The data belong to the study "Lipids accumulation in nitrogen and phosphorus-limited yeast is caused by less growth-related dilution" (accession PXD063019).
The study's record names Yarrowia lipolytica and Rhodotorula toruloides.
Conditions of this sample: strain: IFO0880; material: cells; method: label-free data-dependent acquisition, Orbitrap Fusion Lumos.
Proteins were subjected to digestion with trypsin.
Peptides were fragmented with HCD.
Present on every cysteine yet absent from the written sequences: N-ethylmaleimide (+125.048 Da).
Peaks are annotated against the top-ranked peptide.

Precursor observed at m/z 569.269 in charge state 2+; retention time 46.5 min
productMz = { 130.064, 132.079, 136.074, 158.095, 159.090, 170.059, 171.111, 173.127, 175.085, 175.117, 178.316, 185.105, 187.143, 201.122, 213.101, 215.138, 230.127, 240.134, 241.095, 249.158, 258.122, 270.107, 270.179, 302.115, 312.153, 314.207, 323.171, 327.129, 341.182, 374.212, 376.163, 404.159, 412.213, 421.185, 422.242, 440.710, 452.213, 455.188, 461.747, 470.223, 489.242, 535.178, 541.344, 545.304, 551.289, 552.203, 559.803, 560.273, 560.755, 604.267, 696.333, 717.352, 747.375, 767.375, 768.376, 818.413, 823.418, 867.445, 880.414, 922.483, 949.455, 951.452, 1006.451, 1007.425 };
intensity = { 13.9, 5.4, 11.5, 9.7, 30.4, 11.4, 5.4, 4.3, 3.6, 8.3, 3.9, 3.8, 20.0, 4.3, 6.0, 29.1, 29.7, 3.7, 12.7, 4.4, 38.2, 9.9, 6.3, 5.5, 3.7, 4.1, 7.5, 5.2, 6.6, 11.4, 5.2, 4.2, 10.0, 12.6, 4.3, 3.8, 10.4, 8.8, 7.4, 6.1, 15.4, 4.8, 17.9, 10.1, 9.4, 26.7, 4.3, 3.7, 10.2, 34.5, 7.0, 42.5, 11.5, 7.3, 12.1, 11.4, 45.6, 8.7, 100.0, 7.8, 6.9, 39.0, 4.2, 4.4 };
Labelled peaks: [(136.074, "immonium Y"), (158.095, "y1-NH3"), (159.090, "immonium W"), (175.117, "y1"), (230.127, "a2"), (258.122, "b2"), (374.212, "y3"), (421.185, "b3"), (440.710, "y7 2+"), (489.242, "y4"), (560.755, "prec-NH3 2+"), (604.267, "y5"), (717.352, "y6"), (880.414, "y7"), (951.452, "y8")]
Possible peptides:
1. WAYLDDAQR - 99%
Mods: none
Precursor neutral mass: 1136.523 Da